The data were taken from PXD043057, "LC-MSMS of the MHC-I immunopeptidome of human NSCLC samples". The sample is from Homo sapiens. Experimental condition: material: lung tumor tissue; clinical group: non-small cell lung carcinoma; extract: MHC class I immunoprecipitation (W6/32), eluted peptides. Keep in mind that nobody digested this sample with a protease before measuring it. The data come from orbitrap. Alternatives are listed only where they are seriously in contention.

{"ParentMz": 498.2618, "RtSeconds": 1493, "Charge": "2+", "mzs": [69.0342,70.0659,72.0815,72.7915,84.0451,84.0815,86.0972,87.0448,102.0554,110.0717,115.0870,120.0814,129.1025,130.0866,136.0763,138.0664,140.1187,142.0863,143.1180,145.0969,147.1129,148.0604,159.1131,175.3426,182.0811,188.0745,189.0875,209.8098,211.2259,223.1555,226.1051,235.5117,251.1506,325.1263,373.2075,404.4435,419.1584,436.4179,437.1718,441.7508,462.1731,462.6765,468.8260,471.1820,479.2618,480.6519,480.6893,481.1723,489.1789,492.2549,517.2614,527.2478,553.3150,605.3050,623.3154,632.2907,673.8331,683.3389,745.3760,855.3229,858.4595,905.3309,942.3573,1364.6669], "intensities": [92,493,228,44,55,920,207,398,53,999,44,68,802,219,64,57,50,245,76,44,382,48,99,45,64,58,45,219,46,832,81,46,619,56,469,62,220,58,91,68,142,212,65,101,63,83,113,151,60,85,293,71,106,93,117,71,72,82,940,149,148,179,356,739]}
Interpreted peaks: {"immonium P": 70.0659, "immonium E-H2O": 84.0451, "immonium K-NH3": 84.0815, "immonium L/I": 86.0972, "immonium E": 102.0554, "immonium H": 110.0717, "y1-H2O": 129.1025, "y1-NH3": 130.0866, "y1": 147.1129, "a2": 223.1555, "b2": 251.1506, "y3": 373.2075, "b4": 479.2618, "y5": 517.2614, "b6-H2O": 605.3050, "b6": 623.3154, "y6": 632.2907, "y7": 745.3760, "y8": 858.4595}
Best hit: HILDGSPEK 99%
Molecular formula: C43H70N12O15 | Calculated monoisotopic mass: 994.5084 Da | Precursor error: +0.7 ppm | Backbone bonds with an ion: 6 of 8 | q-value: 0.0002 | Source protein: Peroxisomal acyl-coenzyme A oxidase 1 (ACOX1, Q15067) | Stretches of unproven order: G5-S6, P7-E8